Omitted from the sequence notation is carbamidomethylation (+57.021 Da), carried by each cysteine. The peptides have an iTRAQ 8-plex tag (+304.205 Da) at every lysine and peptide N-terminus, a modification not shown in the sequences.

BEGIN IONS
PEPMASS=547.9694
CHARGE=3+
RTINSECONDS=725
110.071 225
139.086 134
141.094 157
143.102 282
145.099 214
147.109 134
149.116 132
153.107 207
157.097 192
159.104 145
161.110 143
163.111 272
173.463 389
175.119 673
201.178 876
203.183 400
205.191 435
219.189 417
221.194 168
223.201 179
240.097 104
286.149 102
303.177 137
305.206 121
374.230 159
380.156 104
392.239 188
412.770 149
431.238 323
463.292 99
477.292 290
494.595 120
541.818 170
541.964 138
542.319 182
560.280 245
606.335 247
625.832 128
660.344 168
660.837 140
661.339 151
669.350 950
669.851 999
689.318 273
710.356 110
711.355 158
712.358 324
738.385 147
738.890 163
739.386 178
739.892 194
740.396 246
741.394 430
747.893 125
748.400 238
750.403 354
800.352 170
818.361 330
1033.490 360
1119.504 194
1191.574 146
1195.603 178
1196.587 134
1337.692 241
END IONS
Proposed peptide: SKEEEQQR
ID confidence: confident
PTMs: only the fixed ones
Formula: C54[13C]14H116N20[15N]2O24
Monoisotopic mass: 1640.8943 Da
Error: -4.8 ppm
Share of listed intensity explained: 24%
Backbone bonds with an ion: 7 of 7
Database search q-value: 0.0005
Observed mass: 1640.886 Da
Residues whose order the peaks leave open: none
Explained peaks:
* 175.12 = y1
* 286.15 = y2-NH3
* 303.18 = y2
* 392.24 = b1
* 412.77 = b2++
* 431.24 = y3
* 477.29 = b3++
* 541.82 = b4++
* 541.96 = precursor-H2O+++
* 542.32 = b4++ isotope
* 560.28 = y4
* 606.34 = b5++
* 625.83 = y7++
* 689.32 = y5
* 800.35 = y6-H2O
* 818.36 = y6

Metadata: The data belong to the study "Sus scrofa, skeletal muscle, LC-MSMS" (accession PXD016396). Material from Sus scrofa domesticus was analysed. Muscle lysed in SDS/urea buffer with PMSF, reduced with TCEP, alkylated with iodoacetamide, trypsin digested, iTRAQ 8-plex labelled, pooled and fractionated; nano-LC-MS/MS on an Orbitrap instrument. Sample conditions: run type: fraction series; strain: Duroc x Landrace x Large White crossbred; material: longissimus dorsi skeletal muscle; multiplexed diets: control (1.31% lysine), lysine deficiency (0.83% lysine), lysine rescue, pooled reference; fraction: 10. The protein sample was treated with trypsin for digestion. Acquisition: HCD on Orbitrap Fusion.